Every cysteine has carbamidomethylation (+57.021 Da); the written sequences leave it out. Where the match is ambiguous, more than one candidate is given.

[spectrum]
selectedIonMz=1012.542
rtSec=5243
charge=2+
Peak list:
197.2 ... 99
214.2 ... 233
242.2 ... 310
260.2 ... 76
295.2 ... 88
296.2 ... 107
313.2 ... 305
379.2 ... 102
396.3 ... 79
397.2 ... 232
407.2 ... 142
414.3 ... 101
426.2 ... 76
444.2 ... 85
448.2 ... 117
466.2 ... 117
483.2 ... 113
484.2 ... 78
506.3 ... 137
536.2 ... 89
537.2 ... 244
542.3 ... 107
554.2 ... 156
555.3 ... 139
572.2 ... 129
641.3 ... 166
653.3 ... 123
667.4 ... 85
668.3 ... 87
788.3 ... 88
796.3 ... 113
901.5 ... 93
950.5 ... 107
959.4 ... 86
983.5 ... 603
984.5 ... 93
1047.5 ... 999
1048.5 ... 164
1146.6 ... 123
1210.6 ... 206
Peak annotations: y2 260.2, y3 407.2, y4 506.3, y5 653.3, y8 950.5, y9 1047.5, y10 1210.6, b3 313.2, b4 414.3, b6 572.2, b3-H2O 295.2, b3-NH3 296.2, b4-H2O 396.3, b4-NH3 397.2, b5-H2O 483.2, b6-H2O 554.2, b7-H2O 667.4, b7-NH3 668.3, b8-H2O 796.3, b9-H2O 959.4, a2 214.2, b2 or y2-H2O 242.2, y9 M+1 1048.5
Potential peptides: {"QLATSAIEYPPSLFVM[Oxidation]IK": "99%"}
Calculated monoisotopic mass: 2023.0700 Da; Share of listed intensity explained: 63%; Protein's organism: Salmonella phage; Measured neutral mass: 2023.069 Da

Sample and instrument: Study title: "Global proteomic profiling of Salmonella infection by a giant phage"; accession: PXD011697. organism=Salmonella phage SPN3US. The sample: material: cells; medium: M9CA medium with glucose. Digestion of the proteins employed trypsin. The instrument used was Orbitrap Fusion Lumos. Fragment tolerance: 0.5 m/z.